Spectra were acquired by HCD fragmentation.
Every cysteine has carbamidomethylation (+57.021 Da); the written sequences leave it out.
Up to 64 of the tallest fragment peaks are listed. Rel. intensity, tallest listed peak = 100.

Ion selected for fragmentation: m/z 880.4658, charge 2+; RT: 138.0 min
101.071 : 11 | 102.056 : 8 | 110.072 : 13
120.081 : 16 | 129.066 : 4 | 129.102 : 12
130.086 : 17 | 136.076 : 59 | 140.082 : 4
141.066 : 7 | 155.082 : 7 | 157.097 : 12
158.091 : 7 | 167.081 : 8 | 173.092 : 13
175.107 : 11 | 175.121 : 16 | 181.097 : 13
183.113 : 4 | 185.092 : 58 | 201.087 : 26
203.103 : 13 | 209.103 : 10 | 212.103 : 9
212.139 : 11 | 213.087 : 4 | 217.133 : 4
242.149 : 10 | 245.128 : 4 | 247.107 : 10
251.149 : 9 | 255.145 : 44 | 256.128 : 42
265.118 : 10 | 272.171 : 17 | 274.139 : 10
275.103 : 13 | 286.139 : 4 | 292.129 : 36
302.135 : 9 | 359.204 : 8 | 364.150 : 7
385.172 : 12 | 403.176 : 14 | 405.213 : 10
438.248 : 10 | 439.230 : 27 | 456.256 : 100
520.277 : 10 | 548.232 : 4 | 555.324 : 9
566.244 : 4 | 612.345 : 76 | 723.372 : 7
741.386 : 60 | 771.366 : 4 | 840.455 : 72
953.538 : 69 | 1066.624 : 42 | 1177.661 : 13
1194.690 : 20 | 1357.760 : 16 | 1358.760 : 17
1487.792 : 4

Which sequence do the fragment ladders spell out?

The precursor is at m/z 880.4658, its charge is 2+, and its neutral mass is 1758.917 Da.

y-ion series, C-terminus onward, starting at 19.018 (water plus a proton):
y1 175.121: +156.103 = R
y2 272.171: +97.050 = P
y3 359.204: +87.033 = S
y4 456.256: +97.052 = P
y5 555.324: +99.068 = V
y6 612.345: +57.021 = G
y7 741.386: +129.041 = E
y8 840.455: +99.069 = V
y9 953.538: +113.083 = L/I
y10 1066.624: +113.086 = L/I
y11 1194.690: +128.066 = Q
Remainder from the last y ion to MH+: 565.23 = residues left unassigned

b series, read from the N-terminus, beginning at a proton (1.007):
b2 203.103: +202.096 = a gap consistent with A + M, or T + T
b3 274.139: +71.036 = A
b5 566.244: +292.105 = a gap consistent with E + Y

These steps get as far as [gap 202.096]A[gap 292.105]QLLVEGVPSPR, leaving the gaps open. L = Leu or Ile.

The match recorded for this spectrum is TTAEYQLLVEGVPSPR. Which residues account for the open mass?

TT accounts for the 202.096 gap (calc. 202.095).
EY accounts for the 292.105 gap (calc. 292.106).
Whole peptide: calculated 1758.915 Da, measured 1758.917.

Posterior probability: 99%
Assigned peaks:
  101.071 Imm-Q
  102.056 Imm-E
  129.102 internal GV-CO
  136.076 Imm-Y
  155.082 internal TA-H2O
  157.097 internal GV
  158.091 y(1)-NH3
  173.092 internal TA
  175.107 a(2)
  175.121 y(1)
  185.092 b(2)-H2O
  201.087 internal AE
  203.103 b(2)
  242.149 internal QL
  255.145 y(2)-NH3
  256.128 b(3)-H2O
  272.171 y(2)
  274.139 b(3)
  286.139 internal VEG
  292.129 internal YQ
  302.135 internal TAE
  359.204 y(3)
  364.150 internal AEY
  385.172 b(4)-H2O
  405.213 internal YQL
  438.248 y(4)-H2O
  439.230 y(4)-NH3
  456.256 y(4)
  548.232 b(5)-H2O
  555.324 y(5)
  566.244 b(5)
  612.345 y(6)
  723.372 y(7)-H2O
  741.386 y(7)
  840.455 y(8)
  953.538 y(9)
  1066.624 y(10)
  1177.661 y(11)-NH3
  1194.690 y(11)